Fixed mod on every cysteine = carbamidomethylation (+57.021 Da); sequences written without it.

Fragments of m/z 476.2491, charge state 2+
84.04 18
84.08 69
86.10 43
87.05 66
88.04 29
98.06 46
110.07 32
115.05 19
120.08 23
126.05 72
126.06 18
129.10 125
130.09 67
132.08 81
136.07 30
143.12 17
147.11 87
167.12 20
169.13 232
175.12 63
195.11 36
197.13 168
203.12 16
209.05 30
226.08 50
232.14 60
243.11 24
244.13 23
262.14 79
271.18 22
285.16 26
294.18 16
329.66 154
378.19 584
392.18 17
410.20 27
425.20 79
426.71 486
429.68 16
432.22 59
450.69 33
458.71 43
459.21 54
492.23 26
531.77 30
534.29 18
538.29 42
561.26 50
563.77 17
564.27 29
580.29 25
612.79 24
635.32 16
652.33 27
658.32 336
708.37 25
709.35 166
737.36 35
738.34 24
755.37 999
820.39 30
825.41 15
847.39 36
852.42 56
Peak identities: immonium E-H2O = 84.04; int(PP-CO) = 167.12; a2 = 169.13; y1 = 175.12; int(PP) = 195.11; b2 = 197.13; y2 = 232.14; b3 = 294.18; y6++ = 329.66; y7++ = 378.19; y8++ = 426.71; y4 = 432.22; y5 = 561.26; y6 = 658.32; y7-H2O = 737.36; y7-NH3 = 738.34; y7 = 755.37; y8 = 852.42
Best candidate: VPPPEAEGR - 99%
Modifications: none
Formula: C41H66N12O14
Explained intensity: 64%
Backbone bonds with an ion: 7 of 8
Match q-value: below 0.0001
Protein match: Inner membrane complex protein IMC2A (IMC2A, S8G6H2)
Protein positions: 1234-1242
Protein's organism: Toxoplasma gondii
Residues the ladder does not order: A6-E7

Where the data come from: Sample origin: Toxoplasma gondii ME49. The protease used was trypsin. Source instrument: Orbitrap Eclipse.